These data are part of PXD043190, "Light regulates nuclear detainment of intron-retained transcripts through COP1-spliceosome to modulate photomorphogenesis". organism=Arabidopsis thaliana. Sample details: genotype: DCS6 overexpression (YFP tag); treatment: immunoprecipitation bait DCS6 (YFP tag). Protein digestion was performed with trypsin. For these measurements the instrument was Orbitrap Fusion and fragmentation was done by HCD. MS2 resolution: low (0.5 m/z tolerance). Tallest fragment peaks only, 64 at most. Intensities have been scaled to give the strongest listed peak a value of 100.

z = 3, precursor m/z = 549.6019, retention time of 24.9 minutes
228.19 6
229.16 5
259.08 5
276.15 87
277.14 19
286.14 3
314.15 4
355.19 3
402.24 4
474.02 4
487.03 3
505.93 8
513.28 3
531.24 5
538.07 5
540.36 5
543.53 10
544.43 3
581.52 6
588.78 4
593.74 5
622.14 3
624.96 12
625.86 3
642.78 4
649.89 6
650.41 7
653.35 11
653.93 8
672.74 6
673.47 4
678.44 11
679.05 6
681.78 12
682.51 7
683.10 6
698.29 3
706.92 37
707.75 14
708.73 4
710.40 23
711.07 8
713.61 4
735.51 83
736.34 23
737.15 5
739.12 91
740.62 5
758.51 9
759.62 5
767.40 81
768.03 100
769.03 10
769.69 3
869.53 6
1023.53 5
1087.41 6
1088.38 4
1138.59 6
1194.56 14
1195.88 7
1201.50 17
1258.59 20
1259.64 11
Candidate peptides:
#1 LGGGGGSTRPM[+15.9949]APTDTR (0.98)
Precursor error: -0.2 ppm
Explained intensity: 38%
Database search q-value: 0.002
Precursor neutral mass: 1645.784 Da
Explained peaks: y2 = 276.15, y10^2 = 581.52, y11^2 = 624.96, y12^2 = 653.35, y13^2 = 681.78, y14^2 = 710.40, y15^2 = 739.12, y16^2 = 767.40, b3 = 228.19, y16-H2O^2 = 758.51, precursor-H2O^3 = 543.53